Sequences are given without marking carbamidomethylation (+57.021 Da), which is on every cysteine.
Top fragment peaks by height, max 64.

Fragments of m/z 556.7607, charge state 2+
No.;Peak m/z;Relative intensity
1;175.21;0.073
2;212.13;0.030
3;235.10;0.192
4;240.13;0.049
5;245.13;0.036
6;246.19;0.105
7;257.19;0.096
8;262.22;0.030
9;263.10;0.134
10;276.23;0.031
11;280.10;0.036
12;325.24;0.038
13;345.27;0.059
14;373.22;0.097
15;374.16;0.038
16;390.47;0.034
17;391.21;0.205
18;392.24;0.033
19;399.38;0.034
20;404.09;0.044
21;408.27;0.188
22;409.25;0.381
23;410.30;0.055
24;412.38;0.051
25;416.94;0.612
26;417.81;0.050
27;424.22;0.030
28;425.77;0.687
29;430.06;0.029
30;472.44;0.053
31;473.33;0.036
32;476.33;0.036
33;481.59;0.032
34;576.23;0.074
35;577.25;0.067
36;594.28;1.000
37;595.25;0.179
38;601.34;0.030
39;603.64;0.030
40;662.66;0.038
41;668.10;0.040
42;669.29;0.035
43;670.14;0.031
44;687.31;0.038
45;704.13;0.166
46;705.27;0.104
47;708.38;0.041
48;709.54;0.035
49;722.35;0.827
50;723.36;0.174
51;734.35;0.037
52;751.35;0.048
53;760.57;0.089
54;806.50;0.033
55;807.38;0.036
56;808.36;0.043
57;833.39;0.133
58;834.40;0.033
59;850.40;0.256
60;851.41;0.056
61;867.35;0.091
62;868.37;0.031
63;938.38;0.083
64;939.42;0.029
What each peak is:
y1+ +R 175.21
y2+ +A 246.19
y3+ +Y 409.25
y5+ +GQ 594.28
y6+ +Q 722.35
y7+ +Q 850.40
y7++ 425.77
b2+ +DF 263.10
b5+ +QQG 576.23
b7+ +QY 867.35
b8+ +A 938.38
y7-NH3+ 833.39
b2-H2O+ 245.13
b3-H2O+ 373.22
b6-NH3+ 687.31
a2+ 235.10
b3+ or y3-H2O+ 391.21
y3+ M+1 410.30
y5+ M+1 595.25
y6+ M+1 723.36
y7-NH3+ M+1 834.40
y7+ M+1 851.41
b7+ M+1 868.37
b8+ M+1 939.42
Assignment: DFQQGQYAR (confidence 99%)
Mods: none
Elemental formula: C48H69N15O16
Theoretical neutral mass: 1111.5047 Da
Error: +2.0 ppm
Intensity explained: 66%
Bonds covered: 7 of 8
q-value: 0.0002
Stretches of unproven order: D1-F2

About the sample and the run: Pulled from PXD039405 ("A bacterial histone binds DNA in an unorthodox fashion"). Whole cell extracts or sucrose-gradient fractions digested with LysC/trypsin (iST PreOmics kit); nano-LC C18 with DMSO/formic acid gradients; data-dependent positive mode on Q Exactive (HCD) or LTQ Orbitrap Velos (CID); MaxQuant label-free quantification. Experimental condition: organism: Bdellovibrio bacteriovorus; material: cells; extract: sucrose gradient top fraction (soluble cytosolic proteins); method: LTQ Orbitrap Velos, CID, 120 min stepped gradient. Digestion was done with trypsin. The technique used to fragment the peptides was CID. Fragment m/z values are accurate only to about 0.5.